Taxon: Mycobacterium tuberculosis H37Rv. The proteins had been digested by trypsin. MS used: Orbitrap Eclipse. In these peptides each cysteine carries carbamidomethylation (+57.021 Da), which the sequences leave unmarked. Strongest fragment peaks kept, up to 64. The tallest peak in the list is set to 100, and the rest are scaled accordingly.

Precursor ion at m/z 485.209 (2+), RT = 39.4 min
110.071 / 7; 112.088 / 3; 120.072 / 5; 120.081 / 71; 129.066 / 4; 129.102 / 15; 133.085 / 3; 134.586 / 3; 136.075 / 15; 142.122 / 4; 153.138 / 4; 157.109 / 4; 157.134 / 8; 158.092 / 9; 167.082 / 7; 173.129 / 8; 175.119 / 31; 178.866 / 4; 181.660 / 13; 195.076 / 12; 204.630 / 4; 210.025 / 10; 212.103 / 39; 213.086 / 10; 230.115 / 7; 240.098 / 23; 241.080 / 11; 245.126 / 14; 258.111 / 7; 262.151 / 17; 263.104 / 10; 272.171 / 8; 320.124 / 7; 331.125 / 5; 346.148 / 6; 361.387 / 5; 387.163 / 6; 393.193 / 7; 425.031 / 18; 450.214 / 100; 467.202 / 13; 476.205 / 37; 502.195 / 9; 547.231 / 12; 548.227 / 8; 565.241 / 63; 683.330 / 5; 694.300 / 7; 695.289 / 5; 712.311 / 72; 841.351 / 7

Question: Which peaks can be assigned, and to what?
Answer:
- 175.119: y1 +R
- 262.151: y2 +S
- 393.193: y3 +M
- 450.214: y4 +G
- 565.241: y5 +D
- 712.311: y6 +F
- 841.351: y7 +E
- 258.111: b2 +QE
- 157.109: y1-H2O
- 158.092: y1-NH3
- 245.126: y2-NH3
- 547.231: y5-H2O
- 694.300: y6-H2O
- 695.289: y6-NH3
- 240.098: b2-H2O
- 241.080: b2-NH3
- 387.163: b3-H2O
- 502.195: b4-H2O
- 230.115: a2
- 476.205: parent-H2O 2+
- 263.104: int. FD
- 320.124: int. FDG
- 112.088: imm. R-NH3
- 120.081: imm. F

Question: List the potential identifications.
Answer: QEFDGMSR
Assignment confidence: 0.99

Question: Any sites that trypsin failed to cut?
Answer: Count: 0.

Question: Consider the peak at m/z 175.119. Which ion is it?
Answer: That peak, m/z 175.119, is y1: the last residue (R), charge 1+.

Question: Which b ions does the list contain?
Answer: b2.